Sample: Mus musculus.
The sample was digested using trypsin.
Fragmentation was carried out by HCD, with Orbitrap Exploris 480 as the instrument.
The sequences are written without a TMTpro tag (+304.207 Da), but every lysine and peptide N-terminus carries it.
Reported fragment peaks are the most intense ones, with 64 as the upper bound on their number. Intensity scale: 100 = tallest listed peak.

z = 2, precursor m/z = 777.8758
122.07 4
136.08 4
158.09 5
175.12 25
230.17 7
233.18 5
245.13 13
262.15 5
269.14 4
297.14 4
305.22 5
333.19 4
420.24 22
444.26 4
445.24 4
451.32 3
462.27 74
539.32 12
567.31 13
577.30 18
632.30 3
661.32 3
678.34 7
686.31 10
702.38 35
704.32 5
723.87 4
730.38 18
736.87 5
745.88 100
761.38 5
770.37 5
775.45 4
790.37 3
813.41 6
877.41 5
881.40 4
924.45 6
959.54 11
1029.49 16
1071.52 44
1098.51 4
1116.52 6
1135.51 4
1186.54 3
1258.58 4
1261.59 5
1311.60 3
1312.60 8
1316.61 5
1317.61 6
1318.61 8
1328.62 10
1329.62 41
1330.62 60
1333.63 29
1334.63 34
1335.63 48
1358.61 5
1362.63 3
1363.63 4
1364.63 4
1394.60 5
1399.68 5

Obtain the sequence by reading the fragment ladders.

Neutral precursor mass: 1553.737 Da, from m/z 777.8758 at charge 2+.

Stepping through the y ions from the C-terminus, beginning from water plus a proton (19.018):
y1 175.12: +156.10 = R
y2 262.15: +87.03 = S
y4 462.27: +200.12 = tentatively L/I + S, or T + V, order unknown
y5 577.30: +115.03 = D
y6 678.34: +101.04 = T
y? 1135.51: +457.17 = a gap, not read here
Last y -> MH+ (whole peptide): 419.23 = D with the terminal +304.21

b series, read from the N-terminus, starting from a proton (1.007):
b1 420.24: +419.23 = D with the terminal +304.21
b2 567.31: +147.07 = F
b3 730.38: +163.07 = Y
b4 877.41: +147.03 = M(+15.99)

Partial sequence: DFYM(+15.99)TD[200.12 Da]SR.

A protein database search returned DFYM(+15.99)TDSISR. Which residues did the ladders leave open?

SI accounts for the 200.12 gap (calc. 200.116).
Calculated mass 1553.736 Da; observed 1553.737 Da.

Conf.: 0.99
Fragment ions:
y1 +R	175.12
y2 +S	262.15
y4 +SI	462.27
y5 +D	577.30
y6 +T	678.34
y9 +FYM(+15.99)	1135.51
b1 +D	420.24
b2 +F	567.31
b3 +Y	730.38
b4 +M(+15.99)	877.41
y1-NH3	158.09
y2-NH3	245.13
y4-H2O	444.26
y4-NH3	445.24
y6-NH3	661.32
y7-CH4SO	761.38
y8-CH4SO	924.45
y9-CH4SO	1071.52
b4-CH4SO	813.41
b6-CH4SO	1029.49
b7-CH4SO	1116.52
b9-H2O	1362.63
a2	539.32
a3	702.38
prec-CH4SO 2+	745.88
imm(Y)	136.08
tag ion	305.22
b9-H2O M+1	1363.63
b9-H2O M+2	1364.63